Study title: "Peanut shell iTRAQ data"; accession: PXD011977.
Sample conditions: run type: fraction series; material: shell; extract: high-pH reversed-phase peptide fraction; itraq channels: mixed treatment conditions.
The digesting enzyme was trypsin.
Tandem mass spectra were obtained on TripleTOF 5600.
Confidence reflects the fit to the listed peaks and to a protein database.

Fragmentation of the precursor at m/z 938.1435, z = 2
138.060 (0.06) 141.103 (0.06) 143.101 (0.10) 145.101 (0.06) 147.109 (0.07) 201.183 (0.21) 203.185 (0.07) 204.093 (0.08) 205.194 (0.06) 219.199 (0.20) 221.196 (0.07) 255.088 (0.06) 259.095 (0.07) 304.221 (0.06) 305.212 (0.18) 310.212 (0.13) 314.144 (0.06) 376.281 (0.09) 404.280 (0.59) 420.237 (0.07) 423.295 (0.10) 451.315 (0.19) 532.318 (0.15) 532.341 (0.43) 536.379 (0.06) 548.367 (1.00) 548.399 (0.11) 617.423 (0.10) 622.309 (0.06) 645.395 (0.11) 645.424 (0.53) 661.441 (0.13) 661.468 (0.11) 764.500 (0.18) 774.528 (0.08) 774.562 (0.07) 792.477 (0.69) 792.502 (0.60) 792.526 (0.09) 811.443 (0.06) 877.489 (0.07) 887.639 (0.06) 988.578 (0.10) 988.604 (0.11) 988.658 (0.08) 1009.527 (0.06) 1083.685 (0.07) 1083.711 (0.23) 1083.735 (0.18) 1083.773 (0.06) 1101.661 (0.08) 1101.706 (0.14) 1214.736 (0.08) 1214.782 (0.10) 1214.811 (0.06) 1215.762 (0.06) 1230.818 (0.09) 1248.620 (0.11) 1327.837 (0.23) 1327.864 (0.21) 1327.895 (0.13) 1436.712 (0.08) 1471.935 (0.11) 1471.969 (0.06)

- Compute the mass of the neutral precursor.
  From (m/z − 1.00728) × 2 we get 1874.272 Da.

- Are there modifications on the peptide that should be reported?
  Affirmative: an iTRAQ 8-plex tag on the N-terminus and an iTRAQ 8-plex tag on K11.

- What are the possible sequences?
  1. (itraq8)-VQLFPVILLPK(itraq8) | 0.99

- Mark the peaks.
  tag ion	305.21
internal-PVI	310.21
a1	376.28
b1	404.28
internal-PVIL	423.30
y1	451.32
b2	532.34
internal-PVILL	536.38
y2	548.37
a3	617.42
b3	645.42
y3	661.47
a4	764.50
y4	774.53
b4	792.50
y5	887.64
b6	988.60
b7-H2O	1083.69
y7	1083.74
b7	1101.71
b8	1214.78
y8	1230.82
b9	1327.86
y10	1471.97

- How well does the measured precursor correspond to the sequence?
  We calculate m/z 938.1182, so the error is +27.0 ppm.